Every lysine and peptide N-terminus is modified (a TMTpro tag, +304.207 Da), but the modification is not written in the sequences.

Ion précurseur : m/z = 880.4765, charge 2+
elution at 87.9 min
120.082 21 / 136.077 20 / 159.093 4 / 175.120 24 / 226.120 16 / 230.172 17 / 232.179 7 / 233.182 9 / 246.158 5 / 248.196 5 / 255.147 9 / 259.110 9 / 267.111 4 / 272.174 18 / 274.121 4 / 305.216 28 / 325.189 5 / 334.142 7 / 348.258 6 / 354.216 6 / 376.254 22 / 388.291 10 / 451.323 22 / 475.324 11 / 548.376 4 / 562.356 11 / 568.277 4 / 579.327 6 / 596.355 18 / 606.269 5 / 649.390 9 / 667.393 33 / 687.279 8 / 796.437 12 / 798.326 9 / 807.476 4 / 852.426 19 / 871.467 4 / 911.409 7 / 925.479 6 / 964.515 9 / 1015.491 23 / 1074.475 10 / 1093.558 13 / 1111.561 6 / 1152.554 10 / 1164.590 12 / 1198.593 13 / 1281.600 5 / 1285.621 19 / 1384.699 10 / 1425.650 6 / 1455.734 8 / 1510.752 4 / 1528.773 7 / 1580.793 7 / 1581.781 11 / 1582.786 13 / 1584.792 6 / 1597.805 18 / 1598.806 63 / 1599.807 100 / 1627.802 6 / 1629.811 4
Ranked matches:
- AVSSWEEAPQVPR | secure
Mods: only the fixed ones | Chemical formula: C72[13C]7H123N19[15N]2O24 | Calculated mass: 1758.9225 Da | Bond coverage: 10 of 12 | Protein: Centrobin (Cntrob, Q8CB62) | Residues: 732-744 | Order not fixed by the main ion series: P9-V11
Explained peaks: y1 +R at 175.120, y2 +P at 272.174, y5 +PQV at 596.355, y6 +A at 667.393, y7 +E at 796.437, y8 +E at 925.479, y9 +W at 1111.561, y10 +S at 1198.593, y11 +S at 1285.621, y12 +V at 1384.699, b1 +A at 376.254, b2 +V at 475.324, b3 +S at 562.356, b4 +S at 649.390, b6 +WE at 964.515, b7 +E at 1093.558, b8 +A at 1164.590, y2-NH3 at 255.147, y3-NH3 at 354.216, y5-NH3 at 579.327, a1 at 348.258, precursor-H2O++ at 871.467, internal PQV at 325.189, imm W at 159.093, whole tag at 305.216

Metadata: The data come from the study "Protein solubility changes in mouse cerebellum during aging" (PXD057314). The sample was prepared from Mus musculus. Sample details: run type: fraction series; material: cerebellum; fraction: 54. The proteins were cleaved with trypsin. These are HCD spectra acquired on Orbitrap Exploris 480.